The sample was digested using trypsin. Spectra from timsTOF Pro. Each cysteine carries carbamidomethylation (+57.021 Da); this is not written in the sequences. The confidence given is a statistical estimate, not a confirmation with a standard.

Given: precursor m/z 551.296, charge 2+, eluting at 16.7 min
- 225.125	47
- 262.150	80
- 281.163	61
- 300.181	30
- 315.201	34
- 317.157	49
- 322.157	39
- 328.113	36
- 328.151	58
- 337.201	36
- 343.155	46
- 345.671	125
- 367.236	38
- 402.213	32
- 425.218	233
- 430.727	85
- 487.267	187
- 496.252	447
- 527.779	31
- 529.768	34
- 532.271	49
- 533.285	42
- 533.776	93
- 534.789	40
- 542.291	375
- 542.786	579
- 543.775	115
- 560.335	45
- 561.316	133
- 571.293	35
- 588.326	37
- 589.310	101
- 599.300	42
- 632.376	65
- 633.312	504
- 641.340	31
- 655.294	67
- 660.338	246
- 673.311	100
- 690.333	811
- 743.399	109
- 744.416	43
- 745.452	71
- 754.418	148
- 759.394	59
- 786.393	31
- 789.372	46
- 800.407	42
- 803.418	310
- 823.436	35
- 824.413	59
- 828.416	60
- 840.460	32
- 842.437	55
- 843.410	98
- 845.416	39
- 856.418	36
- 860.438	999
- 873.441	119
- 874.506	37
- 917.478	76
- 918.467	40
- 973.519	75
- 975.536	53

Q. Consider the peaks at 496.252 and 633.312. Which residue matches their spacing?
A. Peak-to-peak difference 137.060; matches histidine (H), residue mass 137.059.

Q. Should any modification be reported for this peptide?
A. No reportable modification.

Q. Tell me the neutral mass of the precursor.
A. Neutral mass: 1100.577 Da; formula: (m/z − 1.00728) × 2.

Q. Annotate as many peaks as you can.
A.
262.150 y2 +SR
425.218 y3 +Y
496.252 y4 +A
633.312 y5 +H
317.157 y5(2+)
690.333 y6 +G
345.671 y6(2+)
803.418 y7 +L
402.213 y7(2+)
860.438 y8 +G
430.727 y8(2+)
973.519 y9 +L
487.267 y9(2+)
673.311 y6-17
786.393 y7-17
842.437 y8-18
843.410 y8-17
225.125 b2-17
281.163 b3-18
588.326 b6-18
589.310 b6-17
660.338 b7-17
542.291 precursor-18(2+)
542.786 precursor-17(2+)

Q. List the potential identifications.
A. QLGLGHAYSR
ID confidence: very high
Alternatives: -